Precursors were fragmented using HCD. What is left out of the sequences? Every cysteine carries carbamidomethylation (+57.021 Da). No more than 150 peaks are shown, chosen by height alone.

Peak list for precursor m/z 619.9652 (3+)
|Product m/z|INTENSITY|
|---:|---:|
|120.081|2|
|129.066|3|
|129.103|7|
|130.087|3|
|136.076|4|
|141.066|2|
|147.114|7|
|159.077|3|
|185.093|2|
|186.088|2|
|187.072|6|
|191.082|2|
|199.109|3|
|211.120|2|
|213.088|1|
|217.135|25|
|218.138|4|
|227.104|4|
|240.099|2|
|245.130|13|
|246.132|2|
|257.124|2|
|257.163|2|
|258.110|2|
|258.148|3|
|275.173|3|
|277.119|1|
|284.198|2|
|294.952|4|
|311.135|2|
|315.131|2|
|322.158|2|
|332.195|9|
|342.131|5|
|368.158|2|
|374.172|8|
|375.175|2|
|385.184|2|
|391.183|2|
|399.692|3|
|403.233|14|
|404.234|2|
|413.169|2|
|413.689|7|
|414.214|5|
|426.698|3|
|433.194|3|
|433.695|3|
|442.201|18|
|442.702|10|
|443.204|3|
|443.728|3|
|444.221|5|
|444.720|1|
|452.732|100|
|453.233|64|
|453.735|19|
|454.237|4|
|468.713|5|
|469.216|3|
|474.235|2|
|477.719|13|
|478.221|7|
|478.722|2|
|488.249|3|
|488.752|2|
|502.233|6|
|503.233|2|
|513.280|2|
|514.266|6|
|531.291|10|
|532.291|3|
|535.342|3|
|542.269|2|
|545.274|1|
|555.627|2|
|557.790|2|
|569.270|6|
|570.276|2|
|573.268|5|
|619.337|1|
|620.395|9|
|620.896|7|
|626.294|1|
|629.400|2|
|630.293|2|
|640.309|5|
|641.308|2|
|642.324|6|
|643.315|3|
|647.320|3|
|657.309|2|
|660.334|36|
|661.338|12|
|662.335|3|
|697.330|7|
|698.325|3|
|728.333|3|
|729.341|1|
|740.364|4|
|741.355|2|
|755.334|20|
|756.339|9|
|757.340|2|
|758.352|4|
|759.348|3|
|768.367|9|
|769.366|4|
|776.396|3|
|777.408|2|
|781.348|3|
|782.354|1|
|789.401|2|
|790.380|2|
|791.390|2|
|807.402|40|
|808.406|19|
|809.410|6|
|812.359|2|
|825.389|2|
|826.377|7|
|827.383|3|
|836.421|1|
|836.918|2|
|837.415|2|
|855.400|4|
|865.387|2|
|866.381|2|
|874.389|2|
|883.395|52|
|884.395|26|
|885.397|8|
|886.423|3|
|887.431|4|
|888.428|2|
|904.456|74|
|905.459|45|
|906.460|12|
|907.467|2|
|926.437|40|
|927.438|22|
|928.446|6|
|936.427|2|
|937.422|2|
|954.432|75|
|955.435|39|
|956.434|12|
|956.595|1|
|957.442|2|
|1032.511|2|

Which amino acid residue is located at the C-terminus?
Lysine, K.

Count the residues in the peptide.
A total of 18 residues.

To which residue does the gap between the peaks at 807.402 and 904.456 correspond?
The interval measures 97.054 and matches proline (P), residue mass 97.053.

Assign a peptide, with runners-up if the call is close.
GEARPEDAGAPFEQAGQK
Estimated confidence: 99%

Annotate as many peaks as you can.
y8++: 452.732
b10: 954.432
y8: 904.456
y8++ M+1: 453.233
b9: 883.395
y8 M+1: 905.459
y7: 807.402
a10: 926.437
b10 M+1: 955.435
y6: 660.334
b9 M+1: 884.395
int PF-CO: 217.135
a10 M+1: 927.438
b7: 755.334
y7 M+1: 808.406
y8++ M+2: 453.735
b9++: 442.201
y4: 403.233
int PF: 245.130
b10++: 477.719
y8 M+2: 906.460
y6 M+1: 661.338
b10 M+2: 956.434
b9++ M+1: 442.702
y5: 531.291
b7 M+1: 756.339
y3: 332.195
int PFE: 374.172
b9 M+2: 885.397
y1-H2O: 129.103
y1: 147.114
b8: 826.377
b8++: 413.689
b10++ M+1: 478.221
a10 M+2: 928.446
int PFEQ: 502.233
y6-H2O: 642.324
b2: 187.072
y7 M+2: 809.410
y5-NH3: 514.266
b4: 414.214
int PFEQA: 573.268
int PED: 342.131
y8-NH3++: 444.221
b6: 640.309
b10-H2O++: 468.713
y8-NH3: 887.431
y8++ M+3: 454.237
int PE: 227.104
a9: 855.400
int PF-CO M+1: 218.138
int PE-CO: 199.109
y8-H2O++: 443.728
y1-NH3: 130.087
y2-NH3: 258.148
b8 M+1: 827.383
b14++: 728.333
y5 M+1: 532.291
b10-H2O++ M+1: 469.216
int AG: 129.066
a2: 159.077
b9-H2O++: 433.194
b9++ M+2: 443.204
b9-H2O++ M+1: 433.695
y9++: 488.249
y2: 275.173
int QAGQ: 385.184
b6 M+1: 641.308
y8 M+3: 907.467
int PFE M+1: 375.175
b10 M+3: 957.442
int PFEQAG: 630.293
y4 M+1: 404.234
b9-H2O: 865.387
int PF M+1: 246.132
y7-NH3: 790.380
b10++ M+2: 478.722
y9++ M+1: 488.752
int GQ: 186.088
int PFEQ M+1: 503.233
b10-H2O M+1: 937.422
b3: 258.110
y6-NH3++: 322.158
b10-H2O: 936.427
imm. F: 120.081
y8-NH3 M+1: 888.428
y7-NH3 M+1: 791.390
int DAGA: 315.131
y10: 1032.511
b7 M+2: 757.340
int QAG: 257.124
int PEDA: 413.169
b3-H2O: 240.099
y2-H2O: 257.163
y8-NH3++ M+1: 444.720
int FE: 277.119